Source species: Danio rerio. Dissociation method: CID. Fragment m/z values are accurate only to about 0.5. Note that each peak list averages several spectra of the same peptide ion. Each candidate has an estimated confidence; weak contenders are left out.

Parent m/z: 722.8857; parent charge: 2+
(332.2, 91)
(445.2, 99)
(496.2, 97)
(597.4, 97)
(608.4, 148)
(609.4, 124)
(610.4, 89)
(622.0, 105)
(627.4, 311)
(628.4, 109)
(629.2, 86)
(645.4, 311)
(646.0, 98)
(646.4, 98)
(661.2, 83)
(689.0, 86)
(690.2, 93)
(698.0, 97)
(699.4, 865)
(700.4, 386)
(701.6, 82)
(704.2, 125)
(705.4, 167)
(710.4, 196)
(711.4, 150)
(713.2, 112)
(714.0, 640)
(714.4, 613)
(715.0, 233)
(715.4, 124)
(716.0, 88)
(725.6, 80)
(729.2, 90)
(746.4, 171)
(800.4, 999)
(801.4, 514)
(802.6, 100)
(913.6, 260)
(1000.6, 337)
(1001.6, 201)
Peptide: TTEISLTPQEVAR [0.99]
Elemental formula: C61H105N17O23 | Monoisotopic mass: 1443.7569 Da | Share of listed intensity explained: 62% | Cleavages seen: 6 of 12 | Order not fixed by the main ion series: P8-R13
Fragment matches: 800.4 (y7); 699.4 (y6); 714.0 (prec-H2O^2); 801.4 (y7 M+1); 700.4 (y6 M+1); 1000.6 (y9); 627.4 (b6-H2O); 645.4 (b6); 913.6 (y8); 1001.6 (y9 M+1); 746.4 (b7); 628.4 (b6-H2O M+1); 622.0 (y11^2); 445.2 (b4); 332.2 (b3)